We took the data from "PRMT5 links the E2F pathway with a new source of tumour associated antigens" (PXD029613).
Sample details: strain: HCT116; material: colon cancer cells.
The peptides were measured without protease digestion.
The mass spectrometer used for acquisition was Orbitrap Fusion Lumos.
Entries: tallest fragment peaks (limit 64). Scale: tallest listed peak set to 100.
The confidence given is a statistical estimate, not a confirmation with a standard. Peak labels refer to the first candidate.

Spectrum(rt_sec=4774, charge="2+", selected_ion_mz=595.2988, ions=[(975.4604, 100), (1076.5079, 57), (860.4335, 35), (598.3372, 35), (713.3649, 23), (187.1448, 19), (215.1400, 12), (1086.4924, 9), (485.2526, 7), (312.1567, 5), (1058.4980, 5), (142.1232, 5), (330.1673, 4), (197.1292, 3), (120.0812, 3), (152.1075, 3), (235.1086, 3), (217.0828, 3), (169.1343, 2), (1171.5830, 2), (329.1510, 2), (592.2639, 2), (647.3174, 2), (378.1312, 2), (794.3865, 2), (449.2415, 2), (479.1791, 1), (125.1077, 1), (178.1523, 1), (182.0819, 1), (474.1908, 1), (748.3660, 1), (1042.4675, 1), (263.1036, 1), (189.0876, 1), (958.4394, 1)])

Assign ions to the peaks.
imm(F) at 120.0812 | y1 at 182.0819 | a2 at 187.1448 | internal-TD-CO at 189.0876 | b2-H2O at 197.1292 | b2 at 215.1400 | internal-TD at 217.0828 | internal-DF-CO at 235.1086 | internal-DF at 263.1036 | b3-H2O at 312.1567 | y2 at 329.1510 | b3 at 330.1673 | internal-DFD at 378.1312 | internal-TDFD at 479.1791 | y3 at 485.2526 | b5 at 592.2639 | y4 at 598.3372 | y5 at 713.3649 | y6 at 860.4335 | y7-NH3 at 958.4394 | y7 at 975.4604 | y8-H2O at 1058.4980 | y8 at 1076.5079

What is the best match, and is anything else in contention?
#1 LTDFDIRFY [99%]

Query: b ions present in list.
b2, b3 and b5.

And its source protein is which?
Casein kinase II subunit alpha' (CSNK2A2, P19784), residues 129 to 137.

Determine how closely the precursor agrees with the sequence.
Referenced to the computed m/z of 595.2980, the error is +1.3 ppm.

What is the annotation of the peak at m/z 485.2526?
That peak, m/z 485.2526, is y3: the last 3 residues (RFY), charge 1+.